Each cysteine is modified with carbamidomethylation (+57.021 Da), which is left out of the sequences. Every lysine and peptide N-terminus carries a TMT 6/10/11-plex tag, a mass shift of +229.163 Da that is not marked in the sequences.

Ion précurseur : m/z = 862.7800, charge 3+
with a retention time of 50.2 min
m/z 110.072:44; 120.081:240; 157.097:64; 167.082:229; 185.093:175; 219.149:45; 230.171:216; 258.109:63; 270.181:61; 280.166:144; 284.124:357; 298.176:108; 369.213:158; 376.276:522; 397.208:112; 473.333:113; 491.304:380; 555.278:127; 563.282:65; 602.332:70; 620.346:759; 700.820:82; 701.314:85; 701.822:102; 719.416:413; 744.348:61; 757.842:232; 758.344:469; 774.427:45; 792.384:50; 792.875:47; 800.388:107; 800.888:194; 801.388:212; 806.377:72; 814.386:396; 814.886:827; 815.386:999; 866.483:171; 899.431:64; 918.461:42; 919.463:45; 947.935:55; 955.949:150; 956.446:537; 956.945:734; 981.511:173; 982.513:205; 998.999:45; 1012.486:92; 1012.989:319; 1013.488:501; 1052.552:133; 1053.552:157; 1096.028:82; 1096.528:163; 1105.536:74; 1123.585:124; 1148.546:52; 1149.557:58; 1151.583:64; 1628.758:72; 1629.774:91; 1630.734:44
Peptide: HWLDSPWPGFFNVDGEPK
Estimated confidence: 0.65
Measured neutral mass: 2585.318 Da
Explained peaks: 110.072 = imm. H | 120.081 = imm. F | 230.171 = cleaved tag | 376.276 = y1 | 473.333 = y2 | 774.427 = y5 | 800.388 = b11(2+) | 800.888 = b11(2+) 13C | 801.388 = b11(2+) 13C2 | 955.949 = b14-17(2+) | 1123.585 = a7 | 1151.583 = b7

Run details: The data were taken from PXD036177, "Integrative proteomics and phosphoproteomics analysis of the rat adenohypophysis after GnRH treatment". Species sampled: Rattus norvegicus. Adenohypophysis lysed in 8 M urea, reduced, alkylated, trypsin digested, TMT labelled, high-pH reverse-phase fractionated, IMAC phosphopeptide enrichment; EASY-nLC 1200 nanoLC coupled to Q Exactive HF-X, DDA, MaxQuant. The sample: material: adenohypophysis; multiplexed conditions: negative control and GnRH (gonadorelin) treated. The protease used was trypsin. Fragmentation type: HCD.